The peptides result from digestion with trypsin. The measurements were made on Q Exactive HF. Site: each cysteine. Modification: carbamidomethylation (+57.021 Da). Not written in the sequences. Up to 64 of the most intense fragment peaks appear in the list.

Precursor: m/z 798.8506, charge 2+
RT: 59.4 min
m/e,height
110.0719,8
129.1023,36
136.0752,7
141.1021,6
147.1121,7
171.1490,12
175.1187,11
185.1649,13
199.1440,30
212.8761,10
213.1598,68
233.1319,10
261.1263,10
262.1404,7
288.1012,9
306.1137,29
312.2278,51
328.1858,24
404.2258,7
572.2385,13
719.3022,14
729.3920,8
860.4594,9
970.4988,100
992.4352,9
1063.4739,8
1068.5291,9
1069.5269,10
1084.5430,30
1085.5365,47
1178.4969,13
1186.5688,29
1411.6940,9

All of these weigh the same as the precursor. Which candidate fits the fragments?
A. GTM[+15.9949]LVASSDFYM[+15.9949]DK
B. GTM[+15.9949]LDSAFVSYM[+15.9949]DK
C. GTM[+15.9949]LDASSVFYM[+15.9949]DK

Option C: GTM[+15.9949]LDASSVFYM[+15.9949]DK.

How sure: confident, 99%
Matched peaks:
ion	m/z
y1-H2O	129.1023
immonium Y	136.0752
y1	147.1121
y2	262.1404
b3-H2O	288.1012
b3	306.1137
y4	572.2385
y5	719.3022
y8	992.4352
y9	1063.4739
y10	1178.4969